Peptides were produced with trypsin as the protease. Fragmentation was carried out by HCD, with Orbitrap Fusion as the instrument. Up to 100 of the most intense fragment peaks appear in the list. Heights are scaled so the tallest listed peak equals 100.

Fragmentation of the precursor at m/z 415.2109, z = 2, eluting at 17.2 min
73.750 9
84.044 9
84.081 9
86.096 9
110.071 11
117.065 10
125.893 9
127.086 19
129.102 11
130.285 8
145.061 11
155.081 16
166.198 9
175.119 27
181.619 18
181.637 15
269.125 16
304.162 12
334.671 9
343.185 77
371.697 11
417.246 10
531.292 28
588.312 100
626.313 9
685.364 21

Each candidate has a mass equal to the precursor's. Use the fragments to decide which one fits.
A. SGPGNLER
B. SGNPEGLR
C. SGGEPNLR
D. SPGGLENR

Candidate A: SGPGNLER. The counts of b and y ions that match are 9 for A, 5 for B, 5 for C and 4 for D.

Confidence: confident
Annotation: imm(E-H2O) 84.044 | imm(L/I) 86.096 | a2 117.065 | int(GP-CO) 127.086 | b2 145.061 | int(GP) 155.081 | y1 175.119 | int(PGN) 269.125 | y2 304.162 | y6-NH3++ 334.671 | y6++ 343.185 | y7++ 371.697 | y3 417.246 | y4 531.292 | y5 588.312 | y6 685.364